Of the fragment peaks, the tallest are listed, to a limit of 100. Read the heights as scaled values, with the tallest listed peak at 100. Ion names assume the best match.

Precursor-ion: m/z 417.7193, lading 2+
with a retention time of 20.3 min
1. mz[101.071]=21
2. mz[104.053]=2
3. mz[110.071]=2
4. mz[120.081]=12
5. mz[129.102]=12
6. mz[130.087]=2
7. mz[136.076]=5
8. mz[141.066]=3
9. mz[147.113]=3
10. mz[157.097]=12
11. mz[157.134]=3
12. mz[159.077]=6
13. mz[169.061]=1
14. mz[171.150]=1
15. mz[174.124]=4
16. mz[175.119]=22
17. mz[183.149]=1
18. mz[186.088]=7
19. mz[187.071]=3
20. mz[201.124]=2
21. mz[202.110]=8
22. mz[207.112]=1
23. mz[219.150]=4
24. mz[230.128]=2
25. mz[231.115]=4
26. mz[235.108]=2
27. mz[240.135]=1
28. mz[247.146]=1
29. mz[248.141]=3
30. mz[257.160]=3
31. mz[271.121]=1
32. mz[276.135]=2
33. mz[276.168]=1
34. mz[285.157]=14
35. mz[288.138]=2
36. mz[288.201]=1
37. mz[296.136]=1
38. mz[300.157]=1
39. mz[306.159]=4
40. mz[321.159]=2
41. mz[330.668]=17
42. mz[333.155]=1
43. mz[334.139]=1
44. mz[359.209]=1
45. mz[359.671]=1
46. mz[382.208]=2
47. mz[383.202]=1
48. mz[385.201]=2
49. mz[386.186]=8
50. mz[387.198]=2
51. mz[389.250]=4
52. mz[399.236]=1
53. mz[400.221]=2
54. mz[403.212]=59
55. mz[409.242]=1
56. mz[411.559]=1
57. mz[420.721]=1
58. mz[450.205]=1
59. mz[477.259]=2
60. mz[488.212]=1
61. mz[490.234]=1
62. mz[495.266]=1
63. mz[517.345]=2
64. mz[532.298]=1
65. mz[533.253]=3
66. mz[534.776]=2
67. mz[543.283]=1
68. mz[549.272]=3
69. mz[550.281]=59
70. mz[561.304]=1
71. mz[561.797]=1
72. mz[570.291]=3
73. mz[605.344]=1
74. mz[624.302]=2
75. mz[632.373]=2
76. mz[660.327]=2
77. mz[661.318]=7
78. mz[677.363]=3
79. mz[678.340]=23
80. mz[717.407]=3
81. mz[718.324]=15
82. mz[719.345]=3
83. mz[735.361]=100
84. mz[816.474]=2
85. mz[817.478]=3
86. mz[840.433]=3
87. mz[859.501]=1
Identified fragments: [(175.119, "y1 +R"), (306.159, "y2 +M"), (403.212, "y3 +P"), (550.281, "y4 +F"), (678.340, "y5 +Q"), (735.361, "y6 +G"), (157.097, "b2 +VG"), (285.157, "b3 +Q"), (385.201, "y3-H2O"), (386.186, "y3-NH3"), (533.253, "y4-NH3"), (661.318, "y5-NH3"), (359.671, "y6-NH3²⁺"), (129.102, "a2"), (257.160, "a3"), (186.088, "internal GQ"), (248.141, "internal QF-CO"), (276.135, "internal QF"), (333.155, "internal GQF"), (101.071, "imm(Q)"), (104.053, "imm(M)"), (120.081, "imm(F)")]
Proposed peptides:
- VGQFPMR, probability 0.99
Theoretical neutral mass: 833.4218 Da | Precursor error: +2.7 ppm | Share of listed intensity explained: 69% | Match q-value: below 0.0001 | Protein match: Dihydrolipoyl dehydrogenase (Celly_3023, F0RCV8)

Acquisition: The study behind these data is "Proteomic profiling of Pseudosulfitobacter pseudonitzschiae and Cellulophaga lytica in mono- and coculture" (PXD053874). The study covers Cellulophaga lytica and Pseudosulfitobacter pseudonitzschiae. The sample: material: cells from agar colonies; medium: RMAR agar (1.2% agar). Proteolytic enzyme: trypsin. Note that the data were acquired on Orbitrap Exploris 480 with HCD fragmentation.